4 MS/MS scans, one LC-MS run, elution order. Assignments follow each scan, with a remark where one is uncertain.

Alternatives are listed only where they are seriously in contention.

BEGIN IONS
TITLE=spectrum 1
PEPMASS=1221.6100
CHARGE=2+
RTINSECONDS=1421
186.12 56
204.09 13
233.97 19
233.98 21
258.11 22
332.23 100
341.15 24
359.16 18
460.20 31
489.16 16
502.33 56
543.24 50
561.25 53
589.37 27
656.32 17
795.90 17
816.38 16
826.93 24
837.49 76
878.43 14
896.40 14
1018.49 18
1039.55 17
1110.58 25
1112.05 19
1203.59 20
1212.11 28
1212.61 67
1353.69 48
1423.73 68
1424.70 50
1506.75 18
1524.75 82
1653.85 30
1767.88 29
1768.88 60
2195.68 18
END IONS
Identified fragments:
332.23  y3 +GKK
502.33  y5 +GI
589.37  y6 +S
837.49  y8 +TF
1039.55  y10 +SD
1110.58  y11 +A
1423.73  y14 +ANQ
1524.75  y15 +T
826.93  y16++ +K
1767.88  y17 +D
460.20  b4
561.25  b5 +T
1018.49  b9
1203.59  b11 +AN
1506.75  y15-H2O
543.24  b5-H2O
656.32  b6-H2O
1212.11  precursor-H2O++
1212.61  precursor-NH3++
186.12  GK internal
258.11  QE internal
341.15  TQE-H2O internal
359.16  TQE internal
1768.88  y17 M+1
Best candidate: TTQETIDKTANQASDTFSGIGKK selected as M+1
P(correct): 65%
Alternatives: TTQETIDKTANQ(deam)ASDTFSGIGKK, 20%

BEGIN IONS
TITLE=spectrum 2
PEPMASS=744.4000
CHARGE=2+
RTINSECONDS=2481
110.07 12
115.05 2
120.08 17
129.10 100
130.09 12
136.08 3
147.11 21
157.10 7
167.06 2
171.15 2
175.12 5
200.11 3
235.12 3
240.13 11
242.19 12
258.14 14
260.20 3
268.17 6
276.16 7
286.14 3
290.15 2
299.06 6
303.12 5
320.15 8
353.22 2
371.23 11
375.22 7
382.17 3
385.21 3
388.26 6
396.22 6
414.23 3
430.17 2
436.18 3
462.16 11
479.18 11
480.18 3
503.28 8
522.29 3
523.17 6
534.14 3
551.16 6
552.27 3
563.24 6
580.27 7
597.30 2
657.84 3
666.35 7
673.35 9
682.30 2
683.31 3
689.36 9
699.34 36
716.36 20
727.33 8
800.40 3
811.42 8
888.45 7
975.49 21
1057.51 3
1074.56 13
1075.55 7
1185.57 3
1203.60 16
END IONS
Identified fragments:
147.11  y1 +K
260.20  y2 +L
388.26  y3 +Q
503.28  y4 +D
689.36  y5 +W
888.45  y7 +AQ
975.49  y8 +S
1074.56  y9 +V
1203.60  y10 +E
666.35  y11++ +K
157.10  b1 +(carb)-I
414.23  b3 +KE
130.09  y1-NH3
242.19  y2-H2O
371.23  y3-NH3
800.40  y6-NH3
1057.51  y9-NH3
1185.57  y10-H2O
657.84  y11-NH3++
268.17  b2-NH3
396.22  b3-H2O
129.10  a1
240.13  KE-H2O internal
258.14  KE internal
430.17  QWD internal
Best candidate: (carb)-IKEVSAQWDQLK
P(correct): 99%

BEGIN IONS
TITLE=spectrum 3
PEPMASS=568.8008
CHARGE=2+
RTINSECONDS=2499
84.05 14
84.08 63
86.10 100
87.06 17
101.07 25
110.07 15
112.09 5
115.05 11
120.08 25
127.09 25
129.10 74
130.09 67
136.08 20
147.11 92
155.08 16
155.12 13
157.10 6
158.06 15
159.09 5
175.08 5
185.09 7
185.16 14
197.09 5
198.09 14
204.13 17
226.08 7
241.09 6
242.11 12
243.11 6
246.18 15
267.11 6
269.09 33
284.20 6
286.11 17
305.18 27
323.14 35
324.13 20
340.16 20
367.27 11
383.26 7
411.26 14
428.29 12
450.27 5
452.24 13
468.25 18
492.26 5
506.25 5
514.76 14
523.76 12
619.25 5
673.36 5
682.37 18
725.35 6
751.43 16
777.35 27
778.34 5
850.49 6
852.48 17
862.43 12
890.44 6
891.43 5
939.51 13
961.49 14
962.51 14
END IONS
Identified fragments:
147.11  y1 +K
204.13  y2 +G
305.18  y3 +T
468.25  y4 +Y
682.37  y6 +LT
852.48  y8 +GL
939.51  y9 +S
198.09  b2 +(carb)-GP
129.10  y1-H2O
130.09  y1-NH3
267.11  b3-H2O
324.13  b4-H2O
242.11  PSG internal
284.20  GLL internal
84.08  imm(K-NH3)
86.10  imm(L/I)
136.08  imm(Y)
Best candidate: (carb)-GPSGLLTYTGK
P(correct): 99%

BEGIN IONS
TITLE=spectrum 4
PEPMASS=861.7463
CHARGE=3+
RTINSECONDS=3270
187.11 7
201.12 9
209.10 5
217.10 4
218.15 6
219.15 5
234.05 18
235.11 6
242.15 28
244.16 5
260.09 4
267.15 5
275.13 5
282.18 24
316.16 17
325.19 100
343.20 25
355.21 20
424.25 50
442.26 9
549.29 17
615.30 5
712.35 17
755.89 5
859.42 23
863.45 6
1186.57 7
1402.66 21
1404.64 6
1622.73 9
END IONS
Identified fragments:
218.15  y2 +AK
355.21  y3 +H
549.29  y5 +GH
712.35  y6 +Y
859.42  y7 +F
1186.57  y10 +NNV
1402.66  y12 +SE
1622.73  y14 +GY
242.15  b2 +(carb)-VV
343.20  b3 +T
442.26  b4 +V
201.12  y2-NH3
325.19  b3-H2O
424.25  b4-H2O
187.11  SV internal
209.10  HA internal
217.10  FS-H2O internal
235.11  FS internal
275.13  HH internal
Best candidate: (carb)-VVTVFSVADGYSENNVFYGHHAK
P(correct): 99%

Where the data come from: Source organism: Homo sapiens. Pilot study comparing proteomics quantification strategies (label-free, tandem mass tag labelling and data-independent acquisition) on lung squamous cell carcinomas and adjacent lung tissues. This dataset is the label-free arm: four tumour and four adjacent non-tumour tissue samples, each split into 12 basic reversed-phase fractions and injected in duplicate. Protein cleavage by trypsin. Tandem mass spectra were obtained by HCD.